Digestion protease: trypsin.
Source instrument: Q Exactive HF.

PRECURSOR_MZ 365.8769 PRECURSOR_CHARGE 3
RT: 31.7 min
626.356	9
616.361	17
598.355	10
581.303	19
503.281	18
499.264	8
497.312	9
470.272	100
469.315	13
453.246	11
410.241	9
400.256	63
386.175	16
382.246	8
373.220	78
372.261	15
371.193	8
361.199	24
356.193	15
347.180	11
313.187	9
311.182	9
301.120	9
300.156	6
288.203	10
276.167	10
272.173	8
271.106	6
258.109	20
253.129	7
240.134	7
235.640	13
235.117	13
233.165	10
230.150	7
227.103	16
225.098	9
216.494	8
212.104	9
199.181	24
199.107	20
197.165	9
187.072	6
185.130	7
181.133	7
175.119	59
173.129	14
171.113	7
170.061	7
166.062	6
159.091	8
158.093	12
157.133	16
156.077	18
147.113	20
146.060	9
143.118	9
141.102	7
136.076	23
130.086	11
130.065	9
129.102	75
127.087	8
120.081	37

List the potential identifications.
  KTGLPEPPTR (very high, 99%)

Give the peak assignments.
y1-NH3 = 158.093 | y1 = 175.119 | b2 = 230.150 | y4²⁺ = 235.640 | y2 = 276.167 | y3-NH3 = 356.193 | a4 = 372.261 | y3 = 373.220 | b4-H2O = 382.246 | b4 = 400.256 | y4-NH3 = 453.246 | a5 = 469.315 | y4 = 470.272 | b5 = 497.312 | y5-H2O = 581.303 | a6 = 598.355 | b6 = 626.356

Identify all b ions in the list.
b2, b4, b5 and b6.